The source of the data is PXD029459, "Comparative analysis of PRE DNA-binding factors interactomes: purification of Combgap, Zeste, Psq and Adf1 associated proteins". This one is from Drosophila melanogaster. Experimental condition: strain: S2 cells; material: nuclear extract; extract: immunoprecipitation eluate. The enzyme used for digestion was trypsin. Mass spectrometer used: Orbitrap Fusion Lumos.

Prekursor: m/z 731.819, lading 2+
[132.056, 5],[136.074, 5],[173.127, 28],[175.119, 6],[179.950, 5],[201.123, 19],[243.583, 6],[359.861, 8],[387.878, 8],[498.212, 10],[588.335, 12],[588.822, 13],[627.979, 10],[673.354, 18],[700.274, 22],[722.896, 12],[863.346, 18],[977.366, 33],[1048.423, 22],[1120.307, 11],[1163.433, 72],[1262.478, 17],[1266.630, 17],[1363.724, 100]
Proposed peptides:
- SLVDANYSDYC[Carbamidomethyl]R (confidence 0.99)
PTMs: carbamidomethylation on C11
Molecular formula: C61H91N17O23S
Calculated monoisotopic mass: 1461.6194 Da
Intensity explained: 49%
Cleavages seen: 8 of 11
Taxon: Drosophila melanogaster
Neutral mass: 1461.623 Da
Stretches of unproven order: S1-L2, S8-D9, Y10-C11
Annotation:
| m/z | ion |
|---|---|
| 1163.433 | y9 |
| 977.366 | y7 |
| 173.127 | a2 |
| 700.274 | y5 |
| 1048.423 | y8 |
| 201.123 | b2 |
| 863.346 | y6 |
| 498.212 | y3 |
| 175.119 | y1 |
| 136.074 | imm Y |